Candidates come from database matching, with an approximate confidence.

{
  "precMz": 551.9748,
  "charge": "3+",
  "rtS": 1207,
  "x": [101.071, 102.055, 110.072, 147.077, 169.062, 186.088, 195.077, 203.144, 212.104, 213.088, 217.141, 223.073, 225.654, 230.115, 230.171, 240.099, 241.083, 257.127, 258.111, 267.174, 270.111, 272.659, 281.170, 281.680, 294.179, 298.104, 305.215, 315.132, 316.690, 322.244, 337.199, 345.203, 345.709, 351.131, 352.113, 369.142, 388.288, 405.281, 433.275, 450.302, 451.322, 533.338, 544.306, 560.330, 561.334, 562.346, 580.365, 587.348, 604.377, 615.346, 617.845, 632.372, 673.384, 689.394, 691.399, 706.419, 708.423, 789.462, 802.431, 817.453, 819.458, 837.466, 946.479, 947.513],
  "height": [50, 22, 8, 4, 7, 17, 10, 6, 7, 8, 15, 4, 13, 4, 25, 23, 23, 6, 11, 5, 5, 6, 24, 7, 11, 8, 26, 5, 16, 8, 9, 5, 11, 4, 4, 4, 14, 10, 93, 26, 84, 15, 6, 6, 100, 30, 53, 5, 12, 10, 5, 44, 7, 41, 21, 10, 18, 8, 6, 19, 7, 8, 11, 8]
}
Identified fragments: 451.322 is y1, 580.365 is y2, 708.423 is y3, 837.466 is y4, 433.275 is b1, 561.334 is b2, 632.372 is b3, 689.394 is b4, 817.453 is b5, 281.680 is y2-H2O(2+), 691.399 is y3-NH3, 345.709 is y3-H2O(2+), 819.458 is y4-H2O, 947.513 is y5-H2O, 544.306 is b2-NH3, 615.346 is b3-NH3, 405.281 is a1, 533.338 is a2, 604.377 is a3, 789.462 is a5, 186.088 is internal GQ, 230.115 is internal QE-CO, 240.099 is internal QE-H2O, 257.127 is internal QAG, 258.111 is internal QE, 315.132 is internal GQE, 101.071 is immonium Q, 102.055 is immonium E, 305.215 is tag ion
Top hit: (+304.21)-QQAGQEQEK(+304.21)
Estimated confidence: 99%
Chemical formula: C57[13C]14H118N16[15N]4O24 | Calculated monoisotopic mass: 1652.8979 Da | Precursor mass error: +2.8 ppm | Matched intensity: 67% | Cleavages seen: 8 of 8 | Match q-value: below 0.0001 | From protein: Outer kinetochore KNL1 complex subunit ZWINT (Zwint, Q9CQU5) | Measured neutral mass: 1652.903 Da

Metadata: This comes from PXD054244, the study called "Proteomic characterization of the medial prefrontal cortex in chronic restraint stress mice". Biological source: Mus musculus. The sample: material: medial prefrontal cortex. The peptides come from proteins digested with trypsin. Measurements were performed with Orbitrap Fusion Lumos as the instrument.